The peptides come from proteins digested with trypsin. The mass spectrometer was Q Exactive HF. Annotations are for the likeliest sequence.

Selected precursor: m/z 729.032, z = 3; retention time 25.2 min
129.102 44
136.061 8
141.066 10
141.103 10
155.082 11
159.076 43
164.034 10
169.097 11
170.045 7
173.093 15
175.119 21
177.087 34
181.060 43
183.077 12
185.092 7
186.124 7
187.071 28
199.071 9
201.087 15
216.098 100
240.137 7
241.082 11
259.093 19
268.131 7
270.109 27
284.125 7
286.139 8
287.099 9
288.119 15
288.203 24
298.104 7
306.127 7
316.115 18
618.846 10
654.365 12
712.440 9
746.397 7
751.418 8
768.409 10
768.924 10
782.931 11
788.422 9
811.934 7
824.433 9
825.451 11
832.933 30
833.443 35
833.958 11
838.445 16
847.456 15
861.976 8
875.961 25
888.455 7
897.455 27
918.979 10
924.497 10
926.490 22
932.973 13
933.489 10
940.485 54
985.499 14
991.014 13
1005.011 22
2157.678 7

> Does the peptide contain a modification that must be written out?
No reportable modification.

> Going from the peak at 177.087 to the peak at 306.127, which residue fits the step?
For a gap of 129.040, the match is glutamate (E), with residue mass 129.043.

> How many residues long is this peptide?
21 residues long.

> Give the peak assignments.
* 177.09 = y2 +AS
* 306.13 = y3 +E
* 985.50 = y19++
* 216.10 = b2 +SQ
* 768.41 = b7
* 924.50 = b8 +R
* 618.85 = b11++ +PSK
* 654.37 = b12++ +A
* 746.40 = b14++ +PS
* 847.46 = b16++ +TT
* 875.96 = b17++ +G
* 940.49 = b18++ +E
* 1005.01 = b19++ +E
* 159.08 = y2-H2O
* 288.12 = y3-H2O
* 199.07 = b2-NH3
* 788.42 = b15-NH3++
* 838.45 = b16-H2O++
* 268.13 = int(PST-H2O)
* 286.14 = int(PST)
* 298.10 = int(GEE-H2O)
* 316.12 = int(GEE)

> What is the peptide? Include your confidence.
SQPAVERRPSKAPSTTGEEAS 99%

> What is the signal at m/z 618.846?
That peak, m/z 618.846, is b11++: the first 11 residues (SQPAVERRPSK), charge 2+.

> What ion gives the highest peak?
m/z 216.098 is due to b2, that is, the first 2 residues (SQ), charge 1+.

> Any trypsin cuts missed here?
2, after R7 and K11.